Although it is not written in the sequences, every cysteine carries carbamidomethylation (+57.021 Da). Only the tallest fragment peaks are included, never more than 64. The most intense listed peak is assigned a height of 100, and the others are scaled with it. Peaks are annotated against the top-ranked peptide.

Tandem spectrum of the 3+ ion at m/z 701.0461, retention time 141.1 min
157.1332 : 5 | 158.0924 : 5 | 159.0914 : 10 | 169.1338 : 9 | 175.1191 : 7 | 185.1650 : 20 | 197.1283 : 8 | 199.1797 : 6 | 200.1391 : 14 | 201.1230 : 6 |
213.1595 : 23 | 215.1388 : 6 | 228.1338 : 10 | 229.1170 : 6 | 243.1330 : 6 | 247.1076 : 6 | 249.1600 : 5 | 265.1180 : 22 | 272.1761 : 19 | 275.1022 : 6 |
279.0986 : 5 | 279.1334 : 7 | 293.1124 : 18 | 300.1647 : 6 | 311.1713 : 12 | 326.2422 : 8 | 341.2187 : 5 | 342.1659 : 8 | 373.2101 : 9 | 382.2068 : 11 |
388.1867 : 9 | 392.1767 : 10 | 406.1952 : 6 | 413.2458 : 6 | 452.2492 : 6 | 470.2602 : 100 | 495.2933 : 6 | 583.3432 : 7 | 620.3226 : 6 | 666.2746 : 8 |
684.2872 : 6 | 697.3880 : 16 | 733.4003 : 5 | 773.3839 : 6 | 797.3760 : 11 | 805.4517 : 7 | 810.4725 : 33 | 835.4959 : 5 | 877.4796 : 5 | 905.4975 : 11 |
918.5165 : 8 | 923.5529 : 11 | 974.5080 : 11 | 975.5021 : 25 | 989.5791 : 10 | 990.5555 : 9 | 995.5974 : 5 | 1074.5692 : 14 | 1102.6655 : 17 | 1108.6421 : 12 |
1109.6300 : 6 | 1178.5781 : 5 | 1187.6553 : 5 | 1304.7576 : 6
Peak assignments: 169.13 (PV-CO internal) | 197.13 (PV internal) | 200.14 (LN-CO internal) | 201.12 (DL-CO internal) | 228.13 (LN internal) | 229.12 (DL internal) | 265.12 (a2+) | 275.10 (b2-H2O+) | 279.10 (YD internal) | 293.11 (b2+) | 311.17 (PVN internal) | 341.22 (ILN internal) | 373.21 (y3+) | 382.21 (PVNA internal) | 388.19 (b3-H2O+) | 406.20 (b3+) | 452.25 (y4-H2O+) | 470.26 (y4+) | 495.29 (PVNAI internal) | 583.34 (y5+) | 666.27 (b5-H2O+) | 684.29 (b5+) | 697.39 (y6+) | 797.38 (b6+) | 810.47 (y7+) | 923.55 (y8+) | 1108.64 (y10+) | 1178.58 (b10+) | 1304.76 (y12+)
Likeliest peptide: EYIYDLPVNAILNIPPEK
Estimated probability: 99%
Intensity explained: 55%
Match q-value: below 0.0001
Protein: DNA-directed RNA polymerase subunit beta' (rpoC, O67763)
Protein positions: 1199-1216
Species: Aquifex aeolicus
Precursor neutral mass: 2100.116 Da
Residues the ladder does not order: E1-Y2, Y4-D5, P7-V8, N9-A10, P16-K18

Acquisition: The biological material was derived from Aquifex aeolicus. Recorded for this sample: strain: VF5; material: cells; medium: SME mineral medium with thiosulfate under H2/CO2; time: late exponential phase; extract: total protein extract (5% SDS), S-Trap digestion. Cleaved with trypsin. The peptide ions were fragmented by HCD; the mass spectrometer was Q Exactive.